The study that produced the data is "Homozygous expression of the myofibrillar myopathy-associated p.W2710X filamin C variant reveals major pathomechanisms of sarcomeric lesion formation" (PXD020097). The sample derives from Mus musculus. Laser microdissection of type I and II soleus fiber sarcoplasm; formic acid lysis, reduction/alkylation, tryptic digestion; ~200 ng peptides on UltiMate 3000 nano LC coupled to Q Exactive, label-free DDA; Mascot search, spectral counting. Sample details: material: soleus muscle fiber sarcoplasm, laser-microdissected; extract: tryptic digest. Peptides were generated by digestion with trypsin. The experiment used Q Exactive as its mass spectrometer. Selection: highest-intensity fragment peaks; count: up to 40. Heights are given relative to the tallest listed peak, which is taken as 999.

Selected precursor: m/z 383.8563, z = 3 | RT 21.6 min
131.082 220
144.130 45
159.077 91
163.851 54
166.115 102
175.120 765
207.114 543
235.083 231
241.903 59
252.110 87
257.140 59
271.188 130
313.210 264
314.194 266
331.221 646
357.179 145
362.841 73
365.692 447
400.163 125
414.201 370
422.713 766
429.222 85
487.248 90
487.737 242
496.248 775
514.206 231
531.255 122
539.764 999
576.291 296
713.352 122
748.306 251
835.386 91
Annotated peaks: 539.76 y_8++, 496.25 y_7++, 422.71 y_6++, 175.12 y_1, 331.22 y_2, 365.69 y_5++, 414.20 y_6-NH3++, 576.29 y_4-NH3, 314.19 y_2-NH3, 313.21 y_2-H2O, 487.74 y_7-NH3++, 514.21 internal NHFD, 131.08 a_2, 357.18 y_5-NH3++, 400.16 internal HFD, 531.26 y_8-NH3++, 713.35 y_5-NH3, 166.12 y_2++, 159.08 b_2, 487.25 y_7-H2O++, 252.11 internal NH, 429.22 y_3-NH3
Possible peptides: {"ASFNHFDRR": "99%"}
Modifications: none; Molecular formula: C50H72N18O14; Mass error: -0.4 ppm; Intensity explained: 83%; Backbone bonds with an ion: 6 of 8; Neutral mass: 1148.547 Da; Order not shown by the fragments: H5-D7